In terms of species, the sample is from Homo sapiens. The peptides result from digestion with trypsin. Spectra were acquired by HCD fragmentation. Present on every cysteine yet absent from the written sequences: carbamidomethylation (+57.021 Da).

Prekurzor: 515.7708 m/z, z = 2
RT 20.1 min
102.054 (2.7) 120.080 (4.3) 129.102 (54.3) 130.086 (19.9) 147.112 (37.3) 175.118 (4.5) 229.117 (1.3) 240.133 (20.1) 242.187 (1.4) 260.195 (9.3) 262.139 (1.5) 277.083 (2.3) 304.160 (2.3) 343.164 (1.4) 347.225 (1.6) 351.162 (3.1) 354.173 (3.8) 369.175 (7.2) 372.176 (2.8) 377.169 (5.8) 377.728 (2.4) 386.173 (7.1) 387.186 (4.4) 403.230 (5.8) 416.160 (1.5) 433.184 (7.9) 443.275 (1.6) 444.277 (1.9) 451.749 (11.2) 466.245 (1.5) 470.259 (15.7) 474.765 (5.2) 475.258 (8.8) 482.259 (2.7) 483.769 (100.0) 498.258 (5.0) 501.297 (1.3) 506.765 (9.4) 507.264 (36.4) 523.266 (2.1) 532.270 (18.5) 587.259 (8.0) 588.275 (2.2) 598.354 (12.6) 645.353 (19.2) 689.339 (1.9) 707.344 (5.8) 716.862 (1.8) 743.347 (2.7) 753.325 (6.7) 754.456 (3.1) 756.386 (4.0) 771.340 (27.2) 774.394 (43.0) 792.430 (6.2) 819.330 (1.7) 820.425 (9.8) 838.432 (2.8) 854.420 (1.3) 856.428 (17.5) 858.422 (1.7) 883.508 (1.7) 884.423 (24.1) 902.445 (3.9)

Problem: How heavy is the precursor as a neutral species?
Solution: Using (m/z − 1.00728) × 2, the mass is 1029.527 Da.

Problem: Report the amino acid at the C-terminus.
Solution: Lysine, K.

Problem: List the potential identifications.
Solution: M[Oxidation]ERPGPSLK
Confidence: firm
Not ruled out: none close

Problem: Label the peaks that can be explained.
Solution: 147.112 [y1 +K], 260.195 [y2 +L], 347.225 [y3 +S], 444.277 [y4 +P], 501.297 [y5 +G], 598.354 [y6 +P], 754.456 [y7 +R], 377.728 [y7++], 883.508 [y8 +E], 277.083 [b2 +M[Oxidation]E], 433.184 [b3 +R], 587.259 [b5 +PG], 771.340 [b7 +PS], 386.173 [b7++], 884.423 [b8 +L], 129.102 [y1-H2O], 130.086 [y1-NH3], 416.160 [b3-NH3], 707.344 [b7-CH4SO], 753.325 [b7-H2O], 377.169 [b7-H2O++], 820.425 [b8-CH4SO], 743.347 [a7], 856.428 [a8], 483.769 [prec-CH4SO++], 506.765 [prec-H2O++], 507.264 [prec-NH3++], 102.054 [Imm-E]

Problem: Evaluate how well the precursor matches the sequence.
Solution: Computed m/z 515.7711, giving -0.6 ppm error.

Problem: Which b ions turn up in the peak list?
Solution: b2, b3, b5, b7 and b8.

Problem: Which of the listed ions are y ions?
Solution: y1, y2, y3, y4, y5, y6, y7 and y8.

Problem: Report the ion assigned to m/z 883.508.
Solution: Ion y8 is the peak at m/z 883.508: the last 8 residues (ERPGPSLK), charge 1+.